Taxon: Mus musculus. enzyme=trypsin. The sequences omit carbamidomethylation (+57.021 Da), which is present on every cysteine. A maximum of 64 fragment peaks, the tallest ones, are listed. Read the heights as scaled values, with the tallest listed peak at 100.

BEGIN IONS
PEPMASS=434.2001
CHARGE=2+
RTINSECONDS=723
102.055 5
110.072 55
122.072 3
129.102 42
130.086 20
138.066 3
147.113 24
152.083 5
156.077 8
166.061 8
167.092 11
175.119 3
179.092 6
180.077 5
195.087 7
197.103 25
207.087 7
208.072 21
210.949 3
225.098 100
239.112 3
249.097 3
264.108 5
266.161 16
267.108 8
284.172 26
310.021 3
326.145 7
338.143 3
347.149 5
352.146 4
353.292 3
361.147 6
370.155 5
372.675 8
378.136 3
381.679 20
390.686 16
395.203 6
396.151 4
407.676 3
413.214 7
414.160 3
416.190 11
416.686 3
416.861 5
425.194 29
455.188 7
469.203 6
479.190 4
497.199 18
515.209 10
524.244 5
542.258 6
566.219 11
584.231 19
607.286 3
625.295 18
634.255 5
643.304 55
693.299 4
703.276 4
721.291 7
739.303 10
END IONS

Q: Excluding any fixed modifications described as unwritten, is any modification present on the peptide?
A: No modifications to list.

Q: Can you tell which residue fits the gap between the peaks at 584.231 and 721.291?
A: The peaks are 137.060 apart, matching histidine (H) with residue mass 137.059.

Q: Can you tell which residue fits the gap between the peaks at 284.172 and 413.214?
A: The residue matching the gap of 129.042 is glutamate (E), residue mass 129.043.

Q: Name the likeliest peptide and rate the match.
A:
1) SHTEEHK [99%]

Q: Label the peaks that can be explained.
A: 102.06: Imm-E, 110.07: Imm-H, 129.10: y(1)-18, 130.09: y(1)-17, 147.11: y(1), 197.10: a(2), 207.09: b(2)-18, 225.10: b(2), 239.11: int. HT, 249.10: int. EH-18, 266.16: y(2)-18, 267.11: int. EH, 284.17: y(2), 326.15: b(3), 352.15: b(6)-18(2+), 361.15: b(6)(2+), 381.68: y(6)-18(2+), 390.69: y(6)(2+), 395.20: y(3)-18, 396.15: int. EEH, 413.21: y(3), 425.19: precursor-18(2+), 455.19: b(4), 497.20: int. HTEE, 524.24: y(4)-18, 542.26: y(4), 566.22: b(5)-18, 584.23: b(5), 625.30: y(5)-18, 643.30: y(5), 693.30: a(6), 703.28: b(6)-18, 721.29: b(6)

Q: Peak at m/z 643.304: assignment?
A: m/z 643.304 is assigned as y(5), that is, the last 5 residues (TEEHK), charge 1+.

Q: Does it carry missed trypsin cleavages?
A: No site was missed.

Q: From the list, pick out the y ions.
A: y1, y2, y3, y4, y5 and y6.

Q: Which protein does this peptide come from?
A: Very-long-chain (3R)-3-hydroxyacyl-CoA dehydratase 2 (Hacd2, Q9D3B1), residues 245 to 251.